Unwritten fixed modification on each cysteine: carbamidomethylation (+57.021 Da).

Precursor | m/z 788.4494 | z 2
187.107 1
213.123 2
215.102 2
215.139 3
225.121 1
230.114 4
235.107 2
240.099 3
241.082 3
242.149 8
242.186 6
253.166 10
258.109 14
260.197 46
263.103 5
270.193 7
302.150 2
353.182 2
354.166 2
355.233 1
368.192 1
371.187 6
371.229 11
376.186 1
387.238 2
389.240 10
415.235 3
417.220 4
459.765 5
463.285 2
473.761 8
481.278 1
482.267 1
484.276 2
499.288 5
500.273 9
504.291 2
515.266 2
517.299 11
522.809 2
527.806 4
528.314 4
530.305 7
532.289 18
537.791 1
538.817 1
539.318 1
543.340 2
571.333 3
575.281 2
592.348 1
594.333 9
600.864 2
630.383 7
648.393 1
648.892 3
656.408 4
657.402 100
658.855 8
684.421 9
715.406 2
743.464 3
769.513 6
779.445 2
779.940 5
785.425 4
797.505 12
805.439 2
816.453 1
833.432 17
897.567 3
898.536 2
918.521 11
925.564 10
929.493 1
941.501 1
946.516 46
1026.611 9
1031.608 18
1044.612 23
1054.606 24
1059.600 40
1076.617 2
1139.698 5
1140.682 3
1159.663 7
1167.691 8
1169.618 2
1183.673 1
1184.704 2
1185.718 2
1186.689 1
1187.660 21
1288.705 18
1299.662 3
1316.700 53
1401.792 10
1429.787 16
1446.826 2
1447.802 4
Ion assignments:
- y2, 260.197
- y3, 389.240
- y4, 517.299
- y5, 630.383
- y6, 743.464
- y9, 1044.612
- y9²⁺, 522.809
- y10²⁺, 600.864
- y11²⁺, 657.402
- b2, 263.103
- b3, 376.186
- b4, 532.289
- b7, 833.432
- b7²⁺, 417.220
- b8, 946.516
- b8²⁺, 473.761
- b9, 1059.600
- b9²⁺, 530.305
- b10, 1187.660
- b10²⁺, 594.333
- b11, 1316.700
- b11²⁺, 658.855
- b12, 1429.787
- y2-H2O, 242.186
- y3-H2O, 371.229
- y4-H2O, 499.288
- y4-NH3, 500.273
- y10-NH3²⁺, 592.348
- y11-H2O²⁺, 648.393
- y11-NH3²⁺, 648.892
- b4-NH3, 515.266
- b8-NH3, 929.493
- a2, 235.107
- a4, 504.291
- a7, 805.439
- a8, 918.521
- a9, 1031.608
- a10, 1159.663
- a11, 1288.705
- a12, 1401.792
- p-H2O²⁺, 779.445
- p-NH3²⁺, 779.940
- int(QE-CO), 230.114
- int(QE-H2O), 240.099
- int(IQ), 242.149
- int(QE), 258.109
- int(LR), 270.193
- int(PGF), 302.150
- int(IIQ), 355.233
- int(PGFI), 415.235
- int(IIQE), 484.276
First choice: FDLRPGFIIQELK (0.99)
Molecular formula: C75H118N18O19 | Theoretical neutral mass: 1574.8821 Da | Precursor error: +1.4 ppm | Intensity explained: 77% | Cleavages seen: 9 of 12 | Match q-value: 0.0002

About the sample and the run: The sample: organism: Plasmodium falciparum; strain: NF54; extract: streptavidin pull-down of biotinylated proteins; method: nanoLC-MS/MS Orbitrap Exploris 480 DDA positive mode. Digest: trypsin. Peptides were fragmented with HCD.